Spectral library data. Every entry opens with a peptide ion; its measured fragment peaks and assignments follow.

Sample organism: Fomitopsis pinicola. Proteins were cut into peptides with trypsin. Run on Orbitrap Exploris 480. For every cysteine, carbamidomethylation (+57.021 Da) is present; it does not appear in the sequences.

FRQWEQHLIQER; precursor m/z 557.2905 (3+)
120.081	250	imm F
129.102	337	?
136.076	244	?
153.805	145	?
158.094	113	y1-NH3
166.214	138	?
175.119	469	y1
226.532	440	?
226.563	999	?
340.640	121	?
432.223	217	y3
466.141	146	?
492.741	340	?
498.232	222	b7-NH3(2+)
506.740	169	b7(2+)
545.304	724	y4
551.618	124	precursor-NH3(3+)
658.387	553	y5
747.361	359	b5
795.447	242	y6
875.416	544	b6
Reliability: 99%